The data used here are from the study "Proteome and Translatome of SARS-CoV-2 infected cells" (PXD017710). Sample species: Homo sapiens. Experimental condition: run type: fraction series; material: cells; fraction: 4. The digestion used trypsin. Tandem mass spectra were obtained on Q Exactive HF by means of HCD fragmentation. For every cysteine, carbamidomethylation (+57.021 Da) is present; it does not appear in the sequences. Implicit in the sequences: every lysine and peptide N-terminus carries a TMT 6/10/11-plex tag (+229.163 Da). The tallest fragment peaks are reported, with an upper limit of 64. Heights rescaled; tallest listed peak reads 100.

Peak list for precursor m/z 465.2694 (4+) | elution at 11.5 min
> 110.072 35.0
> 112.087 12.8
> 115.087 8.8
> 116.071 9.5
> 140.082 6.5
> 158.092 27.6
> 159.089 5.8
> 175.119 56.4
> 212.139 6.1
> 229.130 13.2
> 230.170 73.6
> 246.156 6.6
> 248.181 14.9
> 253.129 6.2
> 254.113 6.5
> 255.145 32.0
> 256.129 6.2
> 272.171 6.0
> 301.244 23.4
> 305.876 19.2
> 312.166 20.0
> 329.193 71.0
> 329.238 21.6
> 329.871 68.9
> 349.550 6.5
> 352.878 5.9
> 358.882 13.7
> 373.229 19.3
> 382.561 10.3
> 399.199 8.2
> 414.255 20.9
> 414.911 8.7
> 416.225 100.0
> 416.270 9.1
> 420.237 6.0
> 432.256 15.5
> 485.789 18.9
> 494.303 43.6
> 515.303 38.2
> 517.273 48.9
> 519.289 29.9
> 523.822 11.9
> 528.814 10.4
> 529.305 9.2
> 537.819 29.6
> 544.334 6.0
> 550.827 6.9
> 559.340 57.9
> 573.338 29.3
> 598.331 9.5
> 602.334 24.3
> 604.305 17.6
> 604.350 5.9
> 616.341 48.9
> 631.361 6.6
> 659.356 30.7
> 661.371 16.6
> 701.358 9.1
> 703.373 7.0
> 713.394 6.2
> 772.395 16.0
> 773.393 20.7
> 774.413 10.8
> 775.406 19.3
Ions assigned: y1+ 175.12; y2+ 246.16; y4+ 432.26; y5+ 519.29; y6+ 616.34; y7+ 713.39; b4++ 494.30; b4+++ 329.87; b5++ 537.82; b5+++ 358.88; b6++ 573.34; b6+++ 382.56; b7+++ 414.91; y1-NH3+ 158.09; y2-NH3+ 229.13; y6-H2O+ 598.33; b4-NH3++ 485.79; b5-H2O++ 528.81; b5-NH3++ 529.31; int. SAP 256.13; immonium R-NH3 112.09; whole tag 230.17
Match: KREDSAPPSSVAR
Match confidence: 0.99
PTMs: only the fixed ones
Molecular formula: C73[13C]8H138N22[15N]2O25
Calculated monoisotopic mass: 1857.0474 Da
Mass error: +0.6 ppm
Matched intensity: 40%
Bonds covered: 8 of 12
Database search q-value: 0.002
Source protein: GTP-binding protein 4 (GTPBP4, Q9BZE4)
Residues: 554-566
Species: Homo sapiens
Precursor neutral mass: 1857.048 Da